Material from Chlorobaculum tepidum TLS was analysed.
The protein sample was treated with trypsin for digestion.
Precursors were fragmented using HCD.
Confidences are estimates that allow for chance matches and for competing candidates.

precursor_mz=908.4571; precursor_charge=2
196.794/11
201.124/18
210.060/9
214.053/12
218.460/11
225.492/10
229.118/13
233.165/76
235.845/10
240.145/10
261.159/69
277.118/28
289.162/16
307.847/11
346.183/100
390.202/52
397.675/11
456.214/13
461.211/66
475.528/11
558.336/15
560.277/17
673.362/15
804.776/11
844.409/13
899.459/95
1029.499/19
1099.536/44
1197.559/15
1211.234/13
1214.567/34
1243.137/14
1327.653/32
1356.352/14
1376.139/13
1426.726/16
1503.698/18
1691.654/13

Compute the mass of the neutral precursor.
1814.900 Da, the result of (m/z minus 1.00728) times 2.

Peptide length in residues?
Number of residues: 16.

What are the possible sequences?
  LFEVLDAEPEIVN(+0.98)GNR (firm, 99%)

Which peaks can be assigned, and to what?
289.162 → y2
346.183 → y3
461.211 → y4
560.277 → y5
673.362 → y6
899.459 → y8
1099.536 → y10
1214.567 → y11
1327.653 → y12
1426.726 → y13
261.159 → b2
390.202 → b3
233.165 → a2
201.124 → internal EV-CO
229.118 → internal EV
277.118 → internal FE

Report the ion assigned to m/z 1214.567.
m/z 1214.567 = y11; the last 11 residues (DAEPEIVNGNR), charge 1+.

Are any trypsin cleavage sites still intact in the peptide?
Count: 0.

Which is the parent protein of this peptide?
ABC transporter, ATP-binding protein (CT0215, Q8KFV5), residues 344 to 359.